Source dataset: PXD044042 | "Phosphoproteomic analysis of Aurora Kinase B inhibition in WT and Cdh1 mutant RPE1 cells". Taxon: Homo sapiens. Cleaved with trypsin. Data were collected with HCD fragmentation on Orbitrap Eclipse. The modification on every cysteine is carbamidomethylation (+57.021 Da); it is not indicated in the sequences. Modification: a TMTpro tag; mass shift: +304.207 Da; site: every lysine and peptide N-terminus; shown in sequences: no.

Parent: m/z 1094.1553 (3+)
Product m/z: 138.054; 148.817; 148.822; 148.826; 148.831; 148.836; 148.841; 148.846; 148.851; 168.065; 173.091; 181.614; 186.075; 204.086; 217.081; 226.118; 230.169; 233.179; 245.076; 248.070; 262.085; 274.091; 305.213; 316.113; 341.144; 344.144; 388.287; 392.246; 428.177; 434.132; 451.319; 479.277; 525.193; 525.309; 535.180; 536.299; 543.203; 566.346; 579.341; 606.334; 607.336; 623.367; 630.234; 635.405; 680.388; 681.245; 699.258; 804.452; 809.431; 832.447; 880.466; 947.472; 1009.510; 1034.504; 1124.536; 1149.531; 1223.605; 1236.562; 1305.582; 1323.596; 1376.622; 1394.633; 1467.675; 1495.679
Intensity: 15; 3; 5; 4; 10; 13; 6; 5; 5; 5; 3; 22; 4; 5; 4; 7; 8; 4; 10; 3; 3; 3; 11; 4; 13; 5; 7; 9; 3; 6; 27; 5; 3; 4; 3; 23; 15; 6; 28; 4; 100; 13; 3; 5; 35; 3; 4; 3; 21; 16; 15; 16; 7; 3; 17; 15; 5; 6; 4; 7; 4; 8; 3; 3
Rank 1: SSGAPQDSDSSATCSADEVDEAEGGDK [confident, 99%]
Modified residues: only the fixed ones | Mass error: -0.4 ppm | Protein's organism: Homo sapiens | Observed mass: 3279.444 Da
Annotation: {"internal-AT": 173.091, "internal-DE-CO": 217.081, "internal-PQ": 226.118, "internal-DE": 245.076, "internal-CS": 248.070, "internal-TC": 262.085, "intact tag": 305.213, "internal-ADE": 316.113, "internal-PQD": 341.144, "internal-DEV": 344.144, "b1": 392.246, "internal-PQDS": 428.177, "internal-CSAD": 434.132, "y1": 451.319, "b2": 479.277, "b3": 536.299, "internal-PQDSD": 543.203, "y2": 566.346, "a4": 579.341, "b4": 607.336, "y3": 623.367, "internal-PQDSDS": 630.234, "y4": 680.388, "a6": 804.452, "y5": 809.431, "b6": 832.447, "y6": 880.466, "b7": 947.472, "y7": 1009.510, "b8": 1034.504, "y8": 1124.536, "b9": 1149.531, "y9": 1223.605, "b10": 1236.562, "b11-H2O": 1305.582, "b11": 1323.596, "b12-H2O": 1376.622, "b12": 1394.633, "y11": 1467.675, "b13": 1495.679}